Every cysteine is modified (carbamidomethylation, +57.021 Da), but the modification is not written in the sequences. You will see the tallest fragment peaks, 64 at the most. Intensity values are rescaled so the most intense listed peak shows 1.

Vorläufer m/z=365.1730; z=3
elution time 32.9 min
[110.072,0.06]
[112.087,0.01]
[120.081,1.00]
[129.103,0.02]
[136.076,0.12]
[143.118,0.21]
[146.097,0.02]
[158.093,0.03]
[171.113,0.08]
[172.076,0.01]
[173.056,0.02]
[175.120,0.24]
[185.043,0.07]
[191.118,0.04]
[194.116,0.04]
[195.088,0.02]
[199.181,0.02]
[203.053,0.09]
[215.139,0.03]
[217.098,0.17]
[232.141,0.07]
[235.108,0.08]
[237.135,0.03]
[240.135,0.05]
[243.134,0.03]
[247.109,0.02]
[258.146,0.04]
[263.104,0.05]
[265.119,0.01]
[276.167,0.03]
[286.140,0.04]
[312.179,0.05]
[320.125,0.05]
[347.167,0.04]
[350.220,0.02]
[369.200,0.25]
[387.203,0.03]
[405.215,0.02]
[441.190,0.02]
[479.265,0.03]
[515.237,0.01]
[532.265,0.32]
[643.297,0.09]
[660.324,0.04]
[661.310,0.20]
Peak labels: 110.072 (H immonium), 112.087 (R-NH3 immonium), 120.081 (F immonium), 136.076 (Y immonium), 143.118 (GL-CO internal), 158.093 (y1-NH3+), 171.113 (GL internal), 173.056 (DG internal), 175.120 (y1+), 195.088 (GH internal), 215.139 (LQ[Deamidated]-CO internal), 235.108 (a2+), 243.134 (LQ[Deamidated] internal), 263.104 (b2+), 286.140 (DGL internal), 312.179 (y2+), 320.125 (b3+), 369.200 (y3+), 515.237 (y4-NH3+), 532.265 (y4+), 661.310 (y5+)
Putative IDs:
1. FDGLQ[Deamidated]YGHR: 0.98
Calculated monoisotopic mass: 1092.4989 Da
Intensity explained: 74%
Cleavages seen: 7 of 8
Organism: Homo sapiens

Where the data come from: Species of origin: Homo sapiens. Enzyme: trypsin. The method of fragmentation was HCD.